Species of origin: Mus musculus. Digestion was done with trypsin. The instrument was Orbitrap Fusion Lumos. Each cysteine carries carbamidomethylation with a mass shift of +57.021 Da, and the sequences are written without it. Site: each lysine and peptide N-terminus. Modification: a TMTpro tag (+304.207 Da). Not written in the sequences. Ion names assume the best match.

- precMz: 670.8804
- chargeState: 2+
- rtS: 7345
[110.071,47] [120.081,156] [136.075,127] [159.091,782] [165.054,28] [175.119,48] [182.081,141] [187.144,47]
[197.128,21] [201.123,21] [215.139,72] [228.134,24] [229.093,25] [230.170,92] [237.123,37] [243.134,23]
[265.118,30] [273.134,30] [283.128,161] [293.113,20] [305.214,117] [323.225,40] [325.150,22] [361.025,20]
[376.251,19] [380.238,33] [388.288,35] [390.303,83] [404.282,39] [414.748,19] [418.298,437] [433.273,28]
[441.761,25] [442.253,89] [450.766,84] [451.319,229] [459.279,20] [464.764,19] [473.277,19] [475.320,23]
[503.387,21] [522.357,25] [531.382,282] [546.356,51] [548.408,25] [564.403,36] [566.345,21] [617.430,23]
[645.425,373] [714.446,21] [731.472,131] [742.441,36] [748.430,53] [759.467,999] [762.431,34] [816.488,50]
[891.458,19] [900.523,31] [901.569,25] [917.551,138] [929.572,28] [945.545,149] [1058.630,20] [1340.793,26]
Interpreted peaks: y1 +Y at 182.081; y2 +T at 283.128; b1 +L at 418.298; b2 +L at 531.382; b3 +N at 645.425; b4 +N at 759.467; b5 +W at 945.545; b6 +L at 1058.630; y2-18 at 265.118; b4-17 at 742.441; a1 at 390.303; a2 at 503.387; a3 at 617.430; a4 at 731.472; a5 at 917.551; int LT-28 at 187.144; int LT-18 at 197.128; int LT at 215.139; int LN at 228.134; int NN at 229.093; Y immonium at 136.075; W immonium at 159.091; intact tag at 305.214
ID: LLNNWLTY
Conf.: firm
Calculated mass: 1339.7461 Da
Error: +0.1 ppm
Explained intensity: 71%
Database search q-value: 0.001
Protein: Serine/threonine-protein phosphatase 1 regulatory subunit 10 (Ppp1r10, Q80W00)
Residues: 74-81
Observed mass: 1339.746 Da
Residues the ladder does not order: none